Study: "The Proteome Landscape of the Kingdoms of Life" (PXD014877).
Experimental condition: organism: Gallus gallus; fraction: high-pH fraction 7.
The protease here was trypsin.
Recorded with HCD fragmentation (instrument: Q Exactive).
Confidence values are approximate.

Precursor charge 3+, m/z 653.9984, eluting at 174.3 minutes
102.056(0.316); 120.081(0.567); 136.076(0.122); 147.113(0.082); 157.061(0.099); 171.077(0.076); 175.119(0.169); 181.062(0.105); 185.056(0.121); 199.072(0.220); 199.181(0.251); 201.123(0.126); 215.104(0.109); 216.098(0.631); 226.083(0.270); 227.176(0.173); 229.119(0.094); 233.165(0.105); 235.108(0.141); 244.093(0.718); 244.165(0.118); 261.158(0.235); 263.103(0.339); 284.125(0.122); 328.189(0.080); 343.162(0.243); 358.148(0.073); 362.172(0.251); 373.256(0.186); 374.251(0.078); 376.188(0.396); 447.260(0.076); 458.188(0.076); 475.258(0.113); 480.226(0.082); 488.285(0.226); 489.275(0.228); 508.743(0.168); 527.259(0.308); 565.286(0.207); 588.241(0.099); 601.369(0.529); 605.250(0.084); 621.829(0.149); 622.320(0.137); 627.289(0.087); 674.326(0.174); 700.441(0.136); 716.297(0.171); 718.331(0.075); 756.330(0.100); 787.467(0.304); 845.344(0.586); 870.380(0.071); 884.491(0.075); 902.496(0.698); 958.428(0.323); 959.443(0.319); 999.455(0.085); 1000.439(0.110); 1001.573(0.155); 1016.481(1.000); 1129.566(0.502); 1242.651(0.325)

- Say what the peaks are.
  {"147.113": "y1 +K", "261.158": "y2 +N", "527.259": "y4 +HE", "674.326": "y5 +F", "1016.481": "y9", "508.743": "y9 2+", "1129.566": "y10 +L", "565.286": "y10 2+", "1242.651": "y11 +L", "621.829": "y11 2+", "244.093": "b2 +NE", "343.162": "b3 +V", "458.188": "b4 +D", "999.455": "y9-NH3", "226.083": "b2-H2O", "216.098": "a2", "199.181": "IL-CO internal", "201.123": "EV-CO internal", "215.104": "VD internal", "227.176": "IL internal", "229.119": "EV internal", "235.108": "DF-CO internal", "263.103": "DF internal", "362.172": "VDF internal", "376.188": "DFI internal", "475.258": "VDFI internal", "489.275": "DFIL internal", "102.056": "imm. E", "120.081": "imm. F"}

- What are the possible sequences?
  NEVDFILLGGDLFHENK (99%)

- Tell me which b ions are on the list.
  b2, b3 and b4.

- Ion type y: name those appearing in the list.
  y1, y2, y4, y5, y9, y10 and y11.

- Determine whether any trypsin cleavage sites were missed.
  No, none.

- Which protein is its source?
  Double-strand break repair protein MRE11 (MRE11, Q9IAM7, Gallus gallus), residues 50 to 66; it is shared, with other genes numbering 3.